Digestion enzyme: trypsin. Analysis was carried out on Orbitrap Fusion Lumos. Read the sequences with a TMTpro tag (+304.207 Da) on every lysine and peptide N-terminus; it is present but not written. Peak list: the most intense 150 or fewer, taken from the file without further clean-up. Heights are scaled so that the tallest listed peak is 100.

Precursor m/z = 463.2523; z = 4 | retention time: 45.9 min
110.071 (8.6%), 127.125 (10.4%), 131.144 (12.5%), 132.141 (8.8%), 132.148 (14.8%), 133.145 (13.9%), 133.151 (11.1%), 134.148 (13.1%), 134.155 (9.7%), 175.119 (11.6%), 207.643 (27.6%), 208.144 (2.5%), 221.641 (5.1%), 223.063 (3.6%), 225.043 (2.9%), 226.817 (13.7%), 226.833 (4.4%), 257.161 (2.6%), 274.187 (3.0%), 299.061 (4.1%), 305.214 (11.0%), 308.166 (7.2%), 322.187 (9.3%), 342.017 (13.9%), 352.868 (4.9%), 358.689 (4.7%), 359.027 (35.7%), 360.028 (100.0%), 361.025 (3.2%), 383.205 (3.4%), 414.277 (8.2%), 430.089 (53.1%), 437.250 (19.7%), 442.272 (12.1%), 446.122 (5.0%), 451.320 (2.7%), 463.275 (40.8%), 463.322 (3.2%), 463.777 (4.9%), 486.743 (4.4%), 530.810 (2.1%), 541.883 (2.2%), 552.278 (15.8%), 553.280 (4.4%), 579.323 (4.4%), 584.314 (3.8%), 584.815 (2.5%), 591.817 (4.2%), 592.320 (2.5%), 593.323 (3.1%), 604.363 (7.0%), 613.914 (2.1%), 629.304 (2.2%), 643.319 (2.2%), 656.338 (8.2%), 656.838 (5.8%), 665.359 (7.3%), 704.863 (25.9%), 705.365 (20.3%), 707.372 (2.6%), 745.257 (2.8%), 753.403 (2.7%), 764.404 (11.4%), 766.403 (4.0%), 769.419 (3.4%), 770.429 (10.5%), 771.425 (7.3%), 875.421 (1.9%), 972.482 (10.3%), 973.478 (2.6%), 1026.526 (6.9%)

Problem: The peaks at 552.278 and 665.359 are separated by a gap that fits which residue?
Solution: The step is 113.081; leucine or isoleucine (L/I) has residue mass 113.084 and matches it.

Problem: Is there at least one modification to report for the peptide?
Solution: Yes. On the peptide: deamidation on Q3.

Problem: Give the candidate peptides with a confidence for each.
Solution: HPQ[Deamidated]RPYTLDYVR
Assignment confidence: very high
Other contenders: none in contention

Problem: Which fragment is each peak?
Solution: 175.12 [y1], 274.19 [y2], 437.25 [y3], 552.28 [y4], 665.36 [y5], 766.40 [y6], 1026.53 [y8], 591.82 [y9++], 656.34 [y10++], 704.86 [y11++], 442.27 [b1], 221.64 [b1++], 593.32 [b7++], 707.37 [b9++], 257.16 [y2-NH3], 584.31 [b7-H2O++], 414.28 [a1], 383.21 [int. PQ[Deamidated]R], 643.32 [int. PQ[Deamidated]RPY], 110.07 [imm(H)], 305.21 [intact tag], 127.13 [reporter ion], 131.14 [reporter ion], 132.14 [reporter ion], 132.15 [reporter ion], 133.15 [reporter ion], 133.15 [reporter ion], 134.15 [reporter ion], 134.16 [reporter ion], 553.28 [y4 13C], 584.82 [b7-H2O++ 13C], 592.32 [y9++ 13C], 656.84 [y10++ 13C], 705.37 [y11++ 13C]

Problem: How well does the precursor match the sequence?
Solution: The calculated m/z is 463.2525, so the error is -0.3 ppm.